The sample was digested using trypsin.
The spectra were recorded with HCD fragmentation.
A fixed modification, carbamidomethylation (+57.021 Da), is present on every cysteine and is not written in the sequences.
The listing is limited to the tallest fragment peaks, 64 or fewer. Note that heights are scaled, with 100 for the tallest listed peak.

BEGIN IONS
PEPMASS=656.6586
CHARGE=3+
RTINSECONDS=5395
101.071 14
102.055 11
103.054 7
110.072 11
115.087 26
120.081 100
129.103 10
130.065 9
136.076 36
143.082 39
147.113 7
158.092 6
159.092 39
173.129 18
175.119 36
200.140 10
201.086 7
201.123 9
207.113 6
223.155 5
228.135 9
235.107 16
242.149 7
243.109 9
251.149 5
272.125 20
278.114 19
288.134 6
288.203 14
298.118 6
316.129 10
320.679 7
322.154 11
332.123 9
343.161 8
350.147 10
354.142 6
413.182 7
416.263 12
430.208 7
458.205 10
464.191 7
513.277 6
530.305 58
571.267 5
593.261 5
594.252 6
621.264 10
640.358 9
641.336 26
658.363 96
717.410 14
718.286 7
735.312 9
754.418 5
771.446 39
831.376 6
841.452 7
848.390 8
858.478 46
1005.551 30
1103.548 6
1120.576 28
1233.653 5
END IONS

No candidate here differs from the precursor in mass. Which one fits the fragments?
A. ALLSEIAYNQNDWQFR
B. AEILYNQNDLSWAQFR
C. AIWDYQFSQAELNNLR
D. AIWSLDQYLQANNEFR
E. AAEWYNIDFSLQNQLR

Answer: E

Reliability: very strong
Peak identities: y1 (175.119), y2 (288.203), y3 (416.263), y4 (530.305), y5 (658.363), y6 (771.446), y7 (858.478), y8 (1005.551), y9 (1120.576), y10 (1233.653), b2 (143.082), b3 (272.125), b4 (458.205), b5 (621.264), b6 (735.312), b7 (848.390), y1-NH3 (158.092), y4-NH3 (513.277), y5-NH3 (641.336), y6-NH3 (754.418), y7-NH3 (841.452), y9-NH3 (1103.548), b6-NH3 (718.286), b7-NH3 (831.376), a2 (115.087), a4 (430.208), int SL-CO (173.129), int NI-CO (200.140), int AE (201.086), int SL (201.123), int FS-CO (207.113), int NI (228.135), int FS (235.107), int LQ (242.149), int QN (243.109), int YN (278.114), int EW-CO (288.134), int EW-H2O (298.118), int EW (316.129), int NID (343.161), int WYN (464.191), immonium Q (101.071), immonium E (102.055), immonium F (120.081), immonium Y (136.076), immonium W (159.092)